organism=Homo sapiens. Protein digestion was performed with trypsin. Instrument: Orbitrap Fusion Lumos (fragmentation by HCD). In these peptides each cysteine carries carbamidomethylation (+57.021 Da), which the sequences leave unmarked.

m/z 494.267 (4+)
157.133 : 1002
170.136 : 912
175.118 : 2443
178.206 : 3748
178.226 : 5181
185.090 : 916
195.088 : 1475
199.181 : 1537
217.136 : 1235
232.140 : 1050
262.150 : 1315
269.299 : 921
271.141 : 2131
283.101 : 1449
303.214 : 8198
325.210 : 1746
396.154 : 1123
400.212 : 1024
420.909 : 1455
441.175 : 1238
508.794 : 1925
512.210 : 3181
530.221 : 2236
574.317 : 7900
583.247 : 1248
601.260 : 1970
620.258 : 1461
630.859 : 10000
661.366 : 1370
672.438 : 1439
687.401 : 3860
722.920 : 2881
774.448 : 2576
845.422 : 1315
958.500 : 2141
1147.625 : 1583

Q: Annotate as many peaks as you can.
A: 175.118 y1 | 303.214 y2 | 661.366 y5 | 774.448 y6 | 508.794 y7 2+ | 1147.625 y8 | 574.317 y8 2+ | 630.859 y9 2+ | 420.909 y9 3+ | 687.401 y10 2+ | 722.920 y11 2+ | 530.221 b5 | 601.260 b6 | 441.175 b4-H2O | 512.210 b5-H2O | 583.247 b6-H2O

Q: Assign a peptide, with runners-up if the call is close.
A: ETNNAAIIMK(gg)IDKDKR
How sure: very high

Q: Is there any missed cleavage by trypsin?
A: 2 altogether: after K13 and K15.

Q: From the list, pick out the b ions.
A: b5 and b6.